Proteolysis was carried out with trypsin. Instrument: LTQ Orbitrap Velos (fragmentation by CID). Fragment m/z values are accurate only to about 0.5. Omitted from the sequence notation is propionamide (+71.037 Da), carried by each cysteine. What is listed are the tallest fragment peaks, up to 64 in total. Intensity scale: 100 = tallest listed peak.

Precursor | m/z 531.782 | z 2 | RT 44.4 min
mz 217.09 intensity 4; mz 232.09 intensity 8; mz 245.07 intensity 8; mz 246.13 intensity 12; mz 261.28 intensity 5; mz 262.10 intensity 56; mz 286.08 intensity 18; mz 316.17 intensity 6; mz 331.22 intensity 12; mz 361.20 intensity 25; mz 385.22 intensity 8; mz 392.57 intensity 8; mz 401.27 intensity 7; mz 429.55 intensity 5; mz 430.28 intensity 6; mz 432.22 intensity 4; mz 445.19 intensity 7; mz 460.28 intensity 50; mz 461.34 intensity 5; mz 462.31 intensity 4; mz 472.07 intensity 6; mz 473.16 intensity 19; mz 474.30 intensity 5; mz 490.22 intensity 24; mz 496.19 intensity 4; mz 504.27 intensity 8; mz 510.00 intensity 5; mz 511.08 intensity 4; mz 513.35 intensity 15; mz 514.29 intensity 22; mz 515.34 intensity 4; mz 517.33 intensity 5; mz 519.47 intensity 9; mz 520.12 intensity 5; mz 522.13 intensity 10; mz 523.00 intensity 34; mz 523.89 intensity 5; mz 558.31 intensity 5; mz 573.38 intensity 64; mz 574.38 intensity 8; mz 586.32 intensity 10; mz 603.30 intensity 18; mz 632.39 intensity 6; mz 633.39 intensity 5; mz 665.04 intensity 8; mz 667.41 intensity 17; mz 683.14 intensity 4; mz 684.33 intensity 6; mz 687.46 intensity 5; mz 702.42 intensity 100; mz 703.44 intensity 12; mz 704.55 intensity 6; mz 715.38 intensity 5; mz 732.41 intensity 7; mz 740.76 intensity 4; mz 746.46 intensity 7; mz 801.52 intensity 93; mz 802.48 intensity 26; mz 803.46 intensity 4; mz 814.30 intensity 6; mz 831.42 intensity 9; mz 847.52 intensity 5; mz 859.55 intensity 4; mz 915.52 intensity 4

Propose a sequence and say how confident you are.
FNVEIEVGR
Match confidence: 0.99
Other possibilities: n/a

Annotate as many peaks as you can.
- y2, 232.09
- b2-NH3, 245.07
- b2, 262.10
- y3, 331.22
- b3, 361.20
- y7 2+, 401.27
- y4, 460.28
- y4 M+1, 461.34
- b4-NH3, 473.16
- b4-NH3 M+1, 474.30
- b4, 490.22
- precursor-H2O 2+, 523.00
- y5, 573.38
- y5 M+1, 574.38
- b5-NH3, 586.32
- b5, 603.30
- y6-H2O, 684.33
- y6, 702.42
- y6 M+1, 703.44
- b6-NH3, 715.38
- b6, 732.41
- y7, 801.52
- y7 M+1, 802.48
- b7, 831.42
- y8, 915.52